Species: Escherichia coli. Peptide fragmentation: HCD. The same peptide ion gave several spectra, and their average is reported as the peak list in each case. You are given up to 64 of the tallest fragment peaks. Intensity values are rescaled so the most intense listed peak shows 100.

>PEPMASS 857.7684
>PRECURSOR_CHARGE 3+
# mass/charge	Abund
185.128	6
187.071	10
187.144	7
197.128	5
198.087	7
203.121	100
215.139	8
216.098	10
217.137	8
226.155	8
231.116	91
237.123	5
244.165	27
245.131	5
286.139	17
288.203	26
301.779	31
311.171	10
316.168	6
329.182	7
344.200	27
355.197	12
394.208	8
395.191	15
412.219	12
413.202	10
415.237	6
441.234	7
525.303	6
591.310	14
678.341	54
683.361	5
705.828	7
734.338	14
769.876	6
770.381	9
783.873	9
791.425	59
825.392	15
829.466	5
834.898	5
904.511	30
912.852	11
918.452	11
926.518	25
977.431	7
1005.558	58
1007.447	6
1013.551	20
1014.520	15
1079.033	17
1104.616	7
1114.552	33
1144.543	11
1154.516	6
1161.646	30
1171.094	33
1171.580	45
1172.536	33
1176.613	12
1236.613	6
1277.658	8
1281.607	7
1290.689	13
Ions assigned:
185.128  internal LA
187.071  internal EG
187.144  internal TI-CO
197.128  internal TI-H2O
203.121  a2
215.139  internal TI
217.137  internal ML-CO
231.116  b2
245.131  internal ML
286.139  internal EGV
288.203  y2
316.168  internal MLA
344.200  b3
415.237  b4
591.310  y5
678.341  y6
705.828  b12 2+
734.338  b13 2+
770.381  y14-NH3 2+
783.873  b14 2+
791.425  y7
825.392  b15-H2O 2+
904.511  y8
918.452  b8
1005.558  y9
1014.520  y18 2+
1079.033  y19 2+
1104.616  y10
1114.552  y20 2+
1144.543  b10
1161.646  y11
1171.094  y21 2+
1171.580  y21 2+ isotope
1236.613  y22 2+
1281.607  b11
1290.689  y12
ID: VMLAESMRPEHEGVTILSSSELR [near certain, 99%]
Modifications: none | Monoisotopic mass: 2570.2833 Da | Explained intensity: 72% | Bond coverage: 16 of 22 | Protein's organism: Escherichia coli | Residues whose order the peaks leave open: S6-R8, P9-E10, S19-E21, L22-R23